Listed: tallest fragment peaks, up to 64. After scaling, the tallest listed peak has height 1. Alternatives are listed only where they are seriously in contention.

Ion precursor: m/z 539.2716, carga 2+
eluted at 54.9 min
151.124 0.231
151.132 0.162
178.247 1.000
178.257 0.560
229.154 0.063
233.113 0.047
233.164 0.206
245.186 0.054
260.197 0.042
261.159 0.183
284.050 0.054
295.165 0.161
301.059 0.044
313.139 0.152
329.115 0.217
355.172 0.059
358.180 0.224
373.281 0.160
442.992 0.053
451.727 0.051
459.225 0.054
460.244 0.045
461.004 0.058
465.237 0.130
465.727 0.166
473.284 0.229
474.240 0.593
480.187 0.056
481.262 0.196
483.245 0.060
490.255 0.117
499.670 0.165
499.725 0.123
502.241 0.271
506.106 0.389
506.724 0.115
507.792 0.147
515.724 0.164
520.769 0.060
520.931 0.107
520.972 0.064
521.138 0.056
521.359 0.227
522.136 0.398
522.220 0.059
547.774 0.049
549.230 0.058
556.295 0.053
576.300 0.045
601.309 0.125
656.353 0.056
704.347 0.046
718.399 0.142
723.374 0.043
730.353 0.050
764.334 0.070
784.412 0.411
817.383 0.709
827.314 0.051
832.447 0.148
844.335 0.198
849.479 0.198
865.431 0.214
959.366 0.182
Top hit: FLSEVFHQA, 99%
Elemental formula: C51H72N12O14
Precursor mass error: -0.4 ppm
Bonds covered: 5 of 8
Protein: Plasminogen activator inhibitor 2 (SERPINB2, P05120)
Species: Homo sapiens
Neutral mass: 1076.529 Da
Labelled peaks:
151.124 0.231 <?>
151.132 0.162 <?>
178.247 1.000 <?>
178.257 0.560 <?>
229.154 0.063 <?>
233.113 0.047 <?>
233.164 0.206 <a2>
245.186 0.054 <?>
260.197 0.042 <?>
261.159 0.183 <b2>
284.050 0.054 <?>
295.165 0.161 <?>
301.059 0.044 <?>
313.139 0.152 <?>
329.115 0.217 <?>
355.172 0.059 <y3>
358.180 0.224 <?>
373.281 0.160 <?>
442.992 0.053 <?>
451.727 0.051 <?>
459.225 0.054 <b4-H2O>
460.244 0.045 <?>
461.004 0.058 <?>
465.237 0.130 <?>
465.727 0.166 <?>
473.284 0.229 <?>
474.240 0.593 <?>
480.187 0.056 <?>
481.262 0.196 <?>
483.245 0.060 <?>
490.255 0.117 <?>
499.670 0.165 <?>
499.725 0.123 <?>
502.241 0.271 <y4>
506.106 0.389 <?>
506.724 0.115 <?>
507.792 0.147 <?>
515.724 0.164 <?>
520.769 0.060 <?>
520.931 0.107 <?>
520.972 0.064 <?>
521.138 0.056 <?>
521.359 0.227 <?>
522.136 0.398 <?>
522.220 0.059 <?>
547.774 0.049 <?>
549.230 0.058 <?>
556.295 0.053 <?>
576.300 0.045 <b5>
601.309 0.125 <y5>
656.353 0.056 <?>
704.347 0.046 <?>
718.399 0.142 <?>
723.374 0.043 <b6>
730.353 0.050 <y6>
764.334 0.070 <?>
784.412 0.411 <?>
817.383 0.709 <y7>
827.314 0.051 <?>
832.447 0.148 <?>
844.335 0.198 <?>
849.479 0.198 <?>
865.431 0.214 <?>
959.366 0.182 <?>

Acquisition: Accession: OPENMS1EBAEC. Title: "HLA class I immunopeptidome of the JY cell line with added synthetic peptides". Source organism: Homo sapiens. The sample: strain: JY cell line. A protease was not used on the sample before the peptides were measured. Spectra were acquired by CID fragmentation.